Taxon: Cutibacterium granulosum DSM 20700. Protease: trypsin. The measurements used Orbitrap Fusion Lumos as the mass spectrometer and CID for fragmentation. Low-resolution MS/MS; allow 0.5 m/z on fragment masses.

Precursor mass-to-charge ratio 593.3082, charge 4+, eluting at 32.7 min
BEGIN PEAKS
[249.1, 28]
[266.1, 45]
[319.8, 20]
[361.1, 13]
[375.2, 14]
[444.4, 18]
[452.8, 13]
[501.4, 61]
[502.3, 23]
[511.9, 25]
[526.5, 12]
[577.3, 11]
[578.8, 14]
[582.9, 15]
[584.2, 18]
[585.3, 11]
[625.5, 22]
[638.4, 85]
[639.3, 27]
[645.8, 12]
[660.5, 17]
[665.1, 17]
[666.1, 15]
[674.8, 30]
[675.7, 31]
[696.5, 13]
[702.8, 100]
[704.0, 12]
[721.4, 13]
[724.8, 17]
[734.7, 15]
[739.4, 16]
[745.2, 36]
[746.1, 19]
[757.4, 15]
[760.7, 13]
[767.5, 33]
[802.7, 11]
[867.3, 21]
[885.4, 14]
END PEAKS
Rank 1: HQLLSGRDDVPTFHEHGLGVR (confidence 0.99)
Elemental formula: C103H160N34O31
Precursor error: +2.0 ppm
Intensity explained: 58%
Cleavages seen: 10 of 20
Organism: Cutibacterium granulosum
Peak annotations:
266.1	b2
319.8	y6^2+
444.4	y4
452.8	y8^2+
501.4	y5
502.3	y5 13C
511.9	b9^2+
526.5	y9^2+
625.5	y11^2+
638.4	y6
639.3	y6 13C
660.5	b12^2+
702.8	y19^3+
745.2	y20^3+
767.5	y7
802.7	b14^2+